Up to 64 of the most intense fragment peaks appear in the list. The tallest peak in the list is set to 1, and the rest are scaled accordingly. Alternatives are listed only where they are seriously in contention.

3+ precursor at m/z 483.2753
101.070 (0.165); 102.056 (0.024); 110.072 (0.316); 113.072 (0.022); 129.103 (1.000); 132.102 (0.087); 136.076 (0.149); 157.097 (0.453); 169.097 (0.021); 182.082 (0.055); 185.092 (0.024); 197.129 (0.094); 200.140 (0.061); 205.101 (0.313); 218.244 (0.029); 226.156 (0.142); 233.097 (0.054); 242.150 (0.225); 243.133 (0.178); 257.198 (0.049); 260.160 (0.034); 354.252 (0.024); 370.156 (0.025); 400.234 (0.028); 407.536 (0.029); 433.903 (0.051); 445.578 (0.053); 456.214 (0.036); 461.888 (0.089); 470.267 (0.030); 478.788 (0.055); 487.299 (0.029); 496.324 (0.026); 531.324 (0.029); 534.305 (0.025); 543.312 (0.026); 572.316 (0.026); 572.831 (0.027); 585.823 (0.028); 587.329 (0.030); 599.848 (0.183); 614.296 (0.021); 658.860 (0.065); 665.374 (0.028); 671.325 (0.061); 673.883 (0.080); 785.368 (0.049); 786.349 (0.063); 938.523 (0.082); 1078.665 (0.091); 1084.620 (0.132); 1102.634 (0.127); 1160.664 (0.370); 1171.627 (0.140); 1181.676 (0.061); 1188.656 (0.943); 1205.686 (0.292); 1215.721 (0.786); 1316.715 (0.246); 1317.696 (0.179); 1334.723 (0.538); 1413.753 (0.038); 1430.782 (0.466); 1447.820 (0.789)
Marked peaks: y1 (132.10) | y2 (260.16) | y8 (1078.67) | y9 (1215.72) | y10^2 (673.88) | b2 (233.10) | b3 (370.16) | b7 (938.52) | b9 (1188.66) | b10 (1316.72) | b10^2 (658.86) | y2-H2O (242.15) | y2-NH3 (243.13) | y8-NH3^2 (531.32) | y9-NH3^2 (599.85) | y10-NH3^2 (665.37) | b9-NH3 (1171.63) | b9-H2O^2 (585.82) | a2 (205.10) | a9 (1160.66) | Imm-Q (101.07) | Imm-H (110.07)
Candidates, best first:
#1 TMHQRKRIHQL | 0.99
PTMs: none
Precursor error: +3.5 ppm
Source protein: THAP domain-containing protein 1 (THAP1, Q9NVV9)
Position in protein: 142-152
Taxon: Homo sapiens
Neutral mass: 1446.804 Da
Stretches of unproven order: Q4-R7, I8-H9

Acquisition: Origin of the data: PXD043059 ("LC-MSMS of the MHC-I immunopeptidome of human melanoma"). The sample was obtained from Homo sapiens. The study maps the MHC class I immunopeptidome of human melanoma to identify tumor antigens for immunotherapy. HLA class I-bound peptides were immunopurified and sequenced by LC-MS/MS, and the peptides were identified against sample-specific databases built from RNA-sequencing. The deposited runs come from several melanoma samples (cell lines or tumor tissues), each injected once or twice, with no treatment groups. Experimental condition: extract: MHC class I immunoprecipitated peptides. Protease digestion: not performed. Which instrument? orbitrap.